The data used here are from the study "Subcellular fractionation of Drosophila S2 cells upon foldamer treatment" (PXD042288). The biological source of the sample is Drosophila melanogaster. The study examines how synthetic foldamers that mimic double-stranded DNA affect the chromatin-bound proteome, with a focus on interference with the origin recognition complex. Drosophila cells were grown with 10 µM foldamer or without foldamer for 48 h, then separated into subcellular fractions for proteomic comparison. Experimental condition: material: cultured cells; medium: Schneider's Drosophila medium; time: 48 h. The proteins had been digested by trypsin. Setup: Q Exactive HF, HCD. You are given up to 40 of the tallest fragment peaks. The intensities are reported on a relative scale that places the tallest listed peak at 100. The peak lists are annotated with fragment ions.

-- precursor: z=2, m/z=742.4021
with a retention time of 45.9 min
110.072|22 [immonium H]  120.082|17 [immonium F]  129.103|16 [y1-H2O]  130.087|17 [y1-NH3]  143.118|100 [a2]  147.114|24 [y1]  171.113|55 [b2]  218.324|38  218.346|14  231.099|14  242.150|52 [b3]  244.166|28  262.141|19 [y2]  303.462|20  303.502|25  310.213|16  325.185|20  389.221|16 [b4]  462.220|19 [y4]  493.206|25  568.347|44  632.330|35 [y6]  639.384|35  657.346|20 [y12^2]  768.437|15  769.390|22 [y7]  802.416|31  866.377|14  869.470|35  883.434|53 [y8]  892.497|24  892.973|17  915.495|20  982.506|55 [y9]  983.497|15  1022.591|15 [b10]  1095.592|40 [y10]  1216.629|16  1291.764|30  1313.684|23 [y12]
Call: GIAFLVNHGIAEDK, probability 0.99
PTMs: none
Calculated mass: 1482.7831 Da
Precursor mass error: +4.4 ppm
From protein: LD12611p (CG5340, Q86B83)
Protein positions: 48-61
Protein's organism: Drosophila melanogaster